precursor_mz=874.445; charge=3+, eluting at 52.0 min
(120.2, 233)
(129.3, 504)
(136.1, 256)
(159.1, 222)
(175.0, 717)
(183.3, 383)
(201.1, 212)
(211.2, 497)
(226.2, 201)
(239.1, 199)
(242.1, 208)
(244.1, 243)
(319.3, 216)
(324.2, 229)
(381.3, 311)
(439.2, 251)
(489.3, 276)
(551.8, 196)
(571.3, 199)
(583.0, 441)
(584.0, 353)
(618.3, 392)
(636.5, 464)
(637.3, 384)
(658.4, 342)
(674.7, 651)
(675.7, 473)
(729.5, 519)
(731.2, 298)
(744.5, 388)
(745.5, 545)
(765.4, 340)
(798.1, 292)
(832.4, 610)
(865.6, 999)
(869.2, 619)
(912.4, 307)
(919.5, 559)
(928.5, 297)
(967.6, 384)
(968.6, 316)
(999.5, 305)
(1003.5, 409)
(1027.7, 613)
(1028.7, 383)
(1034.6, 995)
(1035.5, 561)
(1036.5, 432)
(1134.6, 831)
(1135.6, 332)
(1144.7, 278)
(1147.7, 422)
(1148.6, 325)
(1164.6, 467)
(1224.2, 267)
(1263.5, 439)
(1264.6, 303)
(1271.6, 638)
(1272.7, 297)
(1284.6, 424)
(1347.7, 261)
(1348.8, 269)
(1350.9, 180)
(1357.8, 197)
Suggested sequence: VSRVEFLPVHWHSSLGGDATGVDR - high
Modifications: none | Backbone bonds with an ion: 8 of 23 | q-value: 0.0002 | Species: Homo sapiens
Explained peaks: y1 (175.0), y6 (618.3), y12 (1134.6), y13 (1271.6), y13^2+ (636.5), y14^2+ (729.5), y15^2+ (798.1), b5 (571.3), b8 (928.5), b9 (1027.7), b10 (1164.6), b10^2+ (583.0), b11 (1350.9), b12^2+ (744.5), b23^2+ (1224.2), immonium F (120.2), immonium W (159.1), b9 M+1 (1028.7), y12 M+1 (1135.6), y13 M+1 (1272.7)

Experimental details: organism=Homo sapiens. Recorded for this sample: strain: HEK; material: cell lysate; extract: GFP-Trap immunoprecipitation, on-bead trypsin/LysC digest; time: 2 days after transfection. Digestion: trypsin. Fragment spectra were generated by HCD and measured on Orbitrap Fusion. Fragments were measured at unit resolution, so match them within 0.5 m/z.